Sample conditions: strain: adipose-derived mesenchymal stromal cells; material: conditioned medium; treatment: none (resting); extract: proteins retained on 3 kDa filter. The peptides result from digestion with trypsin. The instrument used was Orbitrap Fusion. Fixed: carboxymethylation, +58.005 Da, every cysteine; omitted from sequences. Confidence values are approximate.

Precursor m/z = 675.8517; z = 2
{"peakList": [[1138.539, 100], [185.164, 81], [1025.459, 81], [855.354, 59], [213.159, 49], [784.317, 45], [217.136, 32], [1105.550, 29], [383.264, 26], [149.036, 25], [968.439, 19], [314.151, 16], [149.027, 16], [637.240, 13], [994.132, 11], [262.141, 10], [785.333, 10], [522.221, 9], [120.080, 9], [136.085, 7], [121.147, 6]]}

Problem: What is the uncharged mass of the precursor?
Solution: The value is 1349.689 Da, the product of (m/z − 1.00728) and 2.

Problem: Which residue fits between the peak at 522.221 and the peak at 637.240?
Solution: Gap 115.019: aspartate (D), residue mass 115.027.

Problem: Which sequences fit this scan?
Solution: VIIGLAFDCVDK (confidence 99%)

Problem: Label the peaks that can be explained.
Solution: 120.080: imm(F) | 185.164: a2 | 213.159: b2 | 262.141: y2 | 383.264: b4 | 522.221: y4 | 637.240: y5 | 784.317: y6 | 855.354: y7 | 968.439: y8 | 1025.459: y9 | 1138.539: y10

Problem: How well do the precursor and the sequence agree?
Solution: m/z (calc) = 675.8523; error = -0.9 ppm.